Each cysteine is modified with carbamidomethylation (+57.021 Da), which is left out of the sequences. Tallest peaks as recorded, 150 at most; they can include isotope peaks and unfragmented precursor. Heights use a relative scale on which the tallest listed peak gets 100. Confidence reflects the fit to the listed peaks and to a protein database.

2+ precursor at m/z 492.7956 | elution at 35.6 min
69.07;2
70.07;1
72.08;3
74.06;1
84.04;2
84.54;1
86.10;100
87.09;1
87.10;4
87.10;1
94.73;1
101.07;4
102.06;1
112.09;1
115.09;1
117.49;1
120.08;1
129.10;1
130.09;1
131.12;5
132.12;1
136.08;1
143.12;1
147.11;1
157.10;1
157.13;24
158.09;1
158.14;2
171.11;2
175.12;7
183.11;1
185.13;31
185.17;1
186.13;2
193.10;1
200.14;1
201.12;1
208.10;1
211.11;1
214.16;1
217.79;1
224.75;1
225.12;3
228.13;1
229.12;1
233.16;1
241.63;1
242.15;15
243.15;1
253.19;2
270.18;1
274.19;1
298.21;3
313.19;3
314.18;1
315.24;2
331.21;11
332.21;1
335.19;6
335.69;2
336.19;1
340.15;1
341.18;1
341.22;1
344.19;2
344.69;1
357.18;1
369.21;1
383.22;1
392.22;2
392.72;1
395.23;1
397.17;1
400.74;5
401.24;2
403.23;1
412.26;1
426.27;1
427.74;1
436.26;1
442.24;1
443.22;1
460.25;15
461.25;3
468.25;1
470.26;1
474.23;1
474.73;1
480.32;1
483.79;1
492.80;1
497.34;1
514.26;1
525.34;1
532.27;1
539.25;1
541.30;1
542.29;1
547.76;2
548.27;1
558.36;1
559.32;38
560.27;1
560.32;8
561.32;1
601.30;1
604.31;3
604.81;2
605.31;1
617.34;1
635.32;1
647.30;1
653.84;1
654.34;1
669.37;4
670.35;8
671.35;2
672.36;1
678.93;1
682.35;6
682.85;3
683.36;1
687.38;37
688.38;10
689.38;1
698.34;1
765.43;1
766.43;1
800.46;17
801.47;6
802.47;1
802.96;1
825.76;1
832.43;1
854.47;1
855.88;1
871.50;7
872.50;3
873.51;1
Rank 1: LAIQVEGVR
How sure: 99%
Formula: C43H77N13O13; Monoisotopic mass: 983.5764 Da; Mass error: +0.3 ppm; Intensity explained: 88%; Backbone bonds with an ion: 8 of 8; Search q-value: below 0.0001; Protein: Polyisoprenoid-binding protein (H16_A3121, Q0K725); Protein's organism: Cupriavidus necator; Observed mass: 983.577 Da; Order taken from the database: none
Interpreted peaks:
immonium L/I	86.10
y5	559.32
y6	687.38
b2	185.13
a2	157.13
y7	800.46
internal IQ	242.15
y4	460.25
y3	331.21
y6 iso1	688.38
y5 iso1	560.32
y6-NH3	670.35
y1	175.12
y8	871.50
y6-H2O++	335.19
y7 iso1	801.47
y7++	400.74
immonium L/I iso1	87.10
immonium Q	101.07
y6-H2O	669.37
b3	298.21
immonium V	72.08
internal AIQ	313.19
y4 iso1	461.25
y8 iso1	872.50
y6++	344.19
y6-H2O++ iso1	335.69
y7++ iso1	401.24
y6-NH3 iso1	671.35
immonium E-H2O	84.04
b2 iso1	186.13
a2 iso1	158.14
y7-NH3++	392.22
internal IQV	341.22
b4	426.27
internal VE-H2O	211.11
y4-H2O	442.24
internal AIQV	412.26
y5 iso2	561.32
y6 iso2	689.38
internal IQ iso1	243.15
y8-NH3	854.47
y3 iso1	332.21
y7 iso2	802.47
internal IQ-CO	214.16
internal QV-CO	200.14
y1-NH3	158.09
internal QV	228.13
immonium E	102.06
y8 iso2	873.51
internal GV-CO	129.10
y3-NH3	314.18
y4-NH3	443.22
y6++ iso1	344.69
b5	525.34
internal VE	229.12
y2	274.19
y5-NH3	542.29
y8++	436.26
y5-H2O	541.30
y7-NH3++ iso1	392.72
immonium R-NH3	112.09
prec-H2O++	483.79
internal QVE	357.18
a5	497.34
prec++	492.80
internal VE-CO	201.12
y8-NH3++	427.74
internal IQVE	470.26
y6-NH3 iso2	672.36
internal GV	157.10

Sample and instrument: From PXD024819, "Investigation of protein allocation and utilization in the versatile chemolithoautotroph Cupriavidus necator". The specimen is from Cupriavidus necator H16. The digest was prepared with trypsin. Precursors were fragmented using HCD; instrument: Q Exactive HF.